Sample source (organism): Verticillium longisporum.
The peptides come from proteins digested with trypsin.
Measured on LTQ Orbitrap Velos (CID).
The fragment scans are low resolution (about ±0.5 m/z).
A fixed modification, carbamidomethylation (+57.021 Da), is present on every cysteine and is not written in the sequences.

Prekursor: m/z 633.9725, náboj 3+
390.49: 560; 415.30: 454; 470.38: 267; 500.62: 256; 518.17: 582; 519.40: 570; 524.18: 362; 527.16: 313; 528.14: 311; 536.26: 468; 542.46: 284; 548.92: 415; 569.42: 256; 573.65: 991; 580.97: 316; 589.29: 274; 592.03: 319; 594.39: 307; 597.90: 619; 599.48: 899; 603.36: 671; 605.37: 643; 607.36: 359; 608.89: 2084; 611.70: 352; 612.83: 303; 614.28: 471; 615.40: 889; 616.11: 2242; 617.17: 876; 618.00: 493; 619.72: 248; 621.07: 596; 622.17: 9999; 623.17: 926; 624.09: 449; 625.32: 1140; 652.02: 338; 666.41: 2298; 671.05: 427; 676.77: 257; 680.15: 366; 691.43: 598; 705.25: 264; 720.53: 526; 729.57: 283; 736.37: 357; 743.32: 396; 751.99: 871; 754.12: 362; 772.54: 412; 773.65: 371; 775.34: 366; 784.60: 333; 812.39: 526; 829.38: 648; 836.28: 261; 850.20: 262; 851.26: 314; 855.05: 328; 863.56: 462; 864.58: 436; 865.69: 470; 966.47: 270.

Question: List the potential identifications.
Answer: ENAQVLVESTYFENTR, 99%

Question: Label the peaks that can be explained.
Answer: [(542.46, "b5"), (573.65, "y9++"), (608.89, "b11-H2O++"), (666.41, "y5")]